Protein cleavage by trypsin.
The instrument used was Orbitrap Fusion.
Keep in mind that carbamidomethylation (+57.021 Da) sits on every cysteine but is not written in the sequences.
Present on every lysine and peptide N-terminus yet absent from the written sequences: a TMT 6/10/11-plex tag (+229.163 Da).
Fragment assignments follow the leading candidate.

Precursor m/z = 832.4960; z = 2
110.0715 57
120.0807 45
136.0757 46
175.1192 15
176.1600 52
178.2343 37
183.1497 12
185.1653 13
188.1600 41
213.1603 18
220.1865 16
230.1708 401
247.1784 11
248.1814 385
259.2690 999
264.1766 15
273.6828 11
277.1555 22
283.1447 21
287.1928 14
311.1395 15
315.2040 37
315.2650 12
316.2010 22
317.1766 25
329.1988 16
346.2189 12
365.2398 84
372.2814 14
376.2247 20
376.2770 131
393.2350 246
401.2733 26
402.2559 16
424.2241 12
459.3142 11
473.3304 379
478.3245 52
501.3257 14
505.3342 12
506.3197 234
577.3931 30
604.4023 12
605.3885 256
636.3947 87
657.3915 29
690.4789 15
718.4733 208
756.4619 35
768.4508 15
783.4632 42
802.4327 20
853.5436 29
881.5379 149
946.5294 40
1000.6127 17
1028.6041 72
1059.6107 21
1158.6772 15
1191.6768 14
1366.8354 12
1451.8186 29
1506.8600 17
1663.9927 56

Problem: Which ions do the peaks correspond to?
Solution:
ion	m/z
y1	376.2770
y2	473.3304
y3	636.3947
y4	783.4632
y5	946.5294
y6	1059.6107
y7	1158.6772
b1	393.2350
b2	506.3197
b3	605.3885
b4	718.4733
b5	881.5379
b6	1028.6041
b7	1191.6768
a1	365.2398
a2	478.3245
a3	577.3931
a4	690.4789
a5	853.5436
a6	1000.6127
prec	1663.9927
int. IV-CO	185.1653
int. IV	213.1603
int. LY	277.1555
int. YF-CO	283.1447
int. YF	311.1395
int. VLY	376.2247
int. LYF	424.2241
Imm-F	120.0807
Imm-Y	136.0757
whole tag	230.1708

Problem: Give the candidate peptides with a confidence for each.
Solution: YIVLYFYPK
Confidence: 0.99
Alternatives: none

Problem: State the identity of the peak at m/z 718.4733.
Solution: m/z 718.4733 = b4; the first 4 residues (YIVL), charge 1+.

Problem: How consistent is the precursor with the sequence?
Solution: A theoretical m/z of 832.4968 puts the error at -1.0 ppm.

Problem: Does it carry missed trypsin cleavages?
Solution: No.